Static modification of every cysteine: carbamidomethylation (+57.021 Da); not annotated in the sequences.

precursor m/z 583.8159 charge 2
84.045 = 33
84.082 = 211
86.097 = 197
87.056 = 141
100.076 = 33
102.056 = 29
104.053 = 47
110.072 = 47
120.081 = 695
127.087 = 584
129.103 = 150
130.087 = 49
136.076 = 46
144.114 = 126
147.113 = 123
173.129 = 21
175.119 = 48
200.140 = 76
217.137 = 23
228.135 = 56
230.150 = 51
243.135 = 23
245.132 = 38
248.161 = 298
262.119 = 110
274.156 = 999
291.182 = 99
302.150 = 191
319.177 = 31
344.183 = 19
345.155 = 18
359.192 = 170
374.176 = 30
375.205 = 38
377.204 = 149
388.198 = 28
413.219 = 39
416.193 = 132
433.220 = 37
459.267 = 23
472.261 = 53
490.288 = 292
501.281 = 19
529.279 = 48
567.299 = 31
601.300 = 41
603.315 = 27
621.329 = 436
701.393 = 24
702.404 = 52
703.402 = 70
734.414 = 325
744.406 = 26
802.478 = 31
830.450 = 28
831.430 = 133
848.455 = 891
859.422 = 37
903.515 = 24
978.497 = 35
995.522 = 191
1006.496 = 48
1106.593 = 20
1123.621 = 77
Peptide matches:
1. K[Carbamyl]FNLMLETK: fairly confident
Mods: carbamylation on K1; Elemental formula: C52H87N13O15S; Precursor error: +0.6 ppm; Share of listed intensity explained: 71%; Bonds covered: 8 of 8; Residues whose order the peaks leave open: none
Fragment annotation:
* 84.05 = imm(E-18)
* 84.08 = imm(K-17)
* 86.10 = imm(L/I)
* 87.06 = imm(N)
* 102.06 = imm(E)
* 104.05 = imm(M)
* 120.08 = imm(F)
* 129.10 = y1-18
* 130.09 = y1-17
* 144.11 = a1
* 147.11 = y1
* 200.14 = int NL-28
* 217.14 = int LM-28
* 228.14 = int NL
* 230.15 = y2-18
* 243.14 = int LE
* 245.13 = int LM
* 248.16 = y2
* 262.12 = int FN
* 291.18 = a2
* 302.15 = b2-17
* 319.18 = b2
* 344.18 = int LET
* 359.19 = y3-18
* 374.18 = int MLE
* 375.21 = int FNL
* 377.20 = y3
* 416.19 = b3-17
* 433.22 = b3
* 472.26 = int NLML
* 490.29 = y4
* 529.28 = b4-17
* 603.32 = y5-18
* 621.33 = y5
* 734.41 = y6
* 830.45 = y7-18
* 831.43 = y7-17
* 848.46 = y7
* 978.50 = y8-17
* 995.52 = y8

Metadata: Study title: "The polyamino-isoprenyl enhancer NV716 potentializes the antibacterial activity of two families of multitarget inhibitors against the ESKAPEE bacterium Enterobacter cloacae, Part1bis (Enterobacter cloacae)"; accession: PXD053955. Organism: Enterobacter cloacae. Sample details: strain: ATCC 23355; material: cell lysate; extract: streptavidin enrichment of click-labelled proteins. Digestion: trypsin. The mass spectrometer used for acquisition was Q Exactive Plus. Fragment m/z values are singly charged equivalents where a charge could be assigned, and as recorded otherwise.